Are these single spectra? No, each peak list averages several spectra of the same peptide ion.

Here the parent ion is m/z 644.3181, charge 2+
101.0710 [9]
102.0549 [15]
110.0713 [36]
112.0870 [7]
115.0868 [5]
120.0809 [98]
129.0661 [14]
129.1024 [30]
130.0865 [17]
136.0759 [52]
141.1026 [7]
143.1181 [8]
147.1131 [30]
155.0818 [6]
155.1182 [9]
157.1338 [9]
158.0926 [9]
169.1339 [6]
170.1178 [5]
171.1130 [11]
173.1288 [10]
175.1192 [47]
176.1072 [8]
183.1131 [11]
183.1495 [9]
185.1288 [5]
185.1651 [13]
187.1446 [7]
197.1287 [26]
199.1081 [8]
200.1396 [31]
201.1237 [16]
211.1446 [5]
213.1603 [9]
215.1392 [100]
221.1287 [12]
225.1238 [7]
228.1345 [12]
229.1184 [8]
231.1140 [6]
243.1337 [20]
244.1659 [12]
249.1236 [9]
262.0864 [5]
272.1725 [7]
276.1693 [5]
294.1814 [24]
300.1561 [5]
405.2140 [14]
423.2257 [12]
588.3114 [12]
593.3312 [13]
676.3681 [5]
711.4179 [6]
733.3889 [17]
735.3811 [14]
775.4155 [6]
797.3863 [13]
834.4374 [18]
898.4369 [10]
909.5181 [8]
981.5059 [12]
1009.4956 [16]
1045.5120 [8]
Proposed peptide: EIFTGM[+15.9949]GIEFK
Probability: 99%
Could also be: none
Modified residues: oxidation on M6
Formula: C59H90N12O18S
Monoisotopic mass: 1286.6217 Da
Intensity explained: 48%
Backbone bonds with an ion: 7 of 10
Source protein: Glutamate synthase [NADPH] small chain (gltD, P09832)
Position in protein: 204-214
Stretches of unproven order: E1-I2, G5-M6, G7-I8
Annotated peaks: 102.05 -> a(1) | 120.08 -> F immonium | 129.10 -> y(1)-H2O | 130.09 -> y(1)-NH3 | 147.11 -> y(1) | 215.14 -> a(2) | 225.12 -> b(2)-H2O | 243.13 -> b(2) | 262.09 -> int GM[+15.9949]G | 276.17 -> y(2)-H2O | 294.18 -> y(2) | 300.16 -> int GIE | 405.21 -> y(3)-H2O | 423.23 -> y(3) | 593.33 -> y(5) | 676.37 -> y(6)-CH4SO | 733.39 -> y(7)-CH4SO | 797.39 -> y(7) | 834.44 -> y(8)-CH4SO | 898.44 -> y(8) | 981.51 -> y(9)-CH4SO | 1045.51 -> y(9)

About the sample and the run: The sample comes from Escherichia coli. The technique used to fragment the peptides was HCD.